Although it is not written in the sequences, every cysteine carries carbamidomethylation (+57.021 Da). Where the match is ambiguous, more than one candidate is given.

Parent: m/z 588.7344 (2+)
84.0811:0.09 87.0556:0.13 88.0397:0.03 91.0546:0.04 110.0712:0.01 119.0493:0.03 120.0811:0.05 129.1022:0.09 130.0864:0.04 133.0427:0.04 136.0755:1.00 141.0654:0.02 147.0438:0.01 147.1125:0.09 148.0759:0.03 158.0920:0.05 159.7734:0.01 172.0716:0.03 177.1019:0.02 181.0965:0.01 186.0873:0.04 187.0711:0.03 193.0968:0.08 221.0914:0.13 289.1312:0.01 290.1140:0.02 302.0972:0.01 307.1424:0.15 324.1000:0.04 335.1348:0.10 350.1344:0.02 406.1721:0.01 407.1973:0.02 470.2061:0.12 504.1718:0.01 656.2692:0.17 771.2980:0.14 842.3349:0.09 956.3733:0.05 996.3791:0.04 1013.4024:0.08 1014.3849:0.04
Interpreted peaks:
147.11 y1
307.14 y2
470.21 y3
656.27 y5
771.30 y6
842.33 y7
956.37 y8
1013.40 y9
221.09 b2
335.13 b3
406.17 b4
129.10 y1-H2O
130.09 y1-NH3
289.13 y2-H2O
290.11 y2-NH3
996.38 y9-NH3
504.17 b5-NH3
193.10 a2
158.09 internal NA-CO
172.07 internal GN
186.09 internal NA
187.07 internal AD
302.10 internal DGE
324.10 internal YC
350.13 internal GEY
84.08 Imm-K-NH3
87.06 Imm-N
88.04 Imm-D
133.04 Imm-C(cam)
136.08 Imm-Y
Peptide call: YGNADGEYCK
Match confidence: confident, 99%
Mods: only the fixed ones
Formula: C49H69N13O19S
Theoretical neutral mass: 1175.4553 Da
Precursor error: -0.9 ppm
Explained intensity: 91%
Bonds covered: 8 of 9
Protein match: 72 kDa type IV collagenase (MMP2, P08253)
Location: 225-234
Taxon: Homo sapiens
Residues the ladder does not order: G6-E7

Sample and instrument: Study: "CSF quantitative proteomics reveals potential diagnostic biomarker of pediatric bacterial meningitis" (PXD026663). Sample from Homo sapiens. Sample details: material: cerebrospinal fluid. Protease: trypsin. The data come from Q Exactive. Where isotope peaks gave a fragment's charge, it was converted to its singly charged m/z.